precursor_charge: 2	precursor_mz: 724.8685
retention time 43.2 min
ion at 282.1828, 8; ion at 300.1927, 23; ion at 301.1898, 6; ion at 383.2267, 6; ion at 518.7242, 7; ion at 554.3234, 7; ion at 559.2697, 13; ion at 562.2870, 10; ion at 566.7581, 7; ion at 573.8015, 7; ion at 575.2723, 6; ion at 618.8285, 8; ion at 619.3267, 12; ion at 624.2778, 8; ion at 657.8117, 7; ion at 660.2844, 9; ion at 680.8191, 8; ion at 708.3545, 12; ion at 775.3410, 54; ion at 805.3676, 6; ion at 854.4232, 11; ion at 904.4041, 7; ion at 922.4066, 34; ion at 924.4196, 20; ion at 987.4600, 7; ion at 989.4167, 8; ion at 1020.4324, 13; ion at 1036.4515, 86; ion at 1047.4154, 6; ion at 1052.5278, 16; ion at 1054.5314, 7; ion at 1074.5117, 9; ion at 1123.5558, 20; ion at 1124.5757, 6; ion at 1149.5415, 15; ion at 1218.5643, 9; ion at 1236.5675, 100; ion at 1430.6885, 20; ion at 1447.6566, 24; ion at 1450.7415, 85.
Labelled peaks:
mz,ion
282.1828,b_3-H2O
300.1927,b_3
518.7242,y_8 2+
559.2697,y_4
566.7581,y_9-NH3 2+
575.2723,y_9 2+
775.3410,y_6
904.4041,y_7-H2O
922.4066,y_7
1036.4515,y_8
1149.5415,y_9
1218.5643,y_10-H2O
1236.5675,y_10
Peptide call: VLSLNFSEC(+71.04)HTK
Confidence in the match: confident
Next best: none in contention
PTMs: propionamide on C9; Precursor error: +6.6 ppm; Share of listed intensity explained: 51%; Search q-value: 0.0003; Protein's organism: Homo sapiens; Observed mass: 1447.722 Da

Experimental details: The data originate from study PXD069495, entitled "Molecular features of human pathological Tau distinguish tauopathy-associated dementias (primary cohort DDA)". Sample: Homo sapiens. The sample: material: cerebral cortex; clinical group: chronic traumatic encephalopathy; extract: sarkosyl-insoluble fraction. Cleaved with trypsin. Spectra from timsTOF Pro.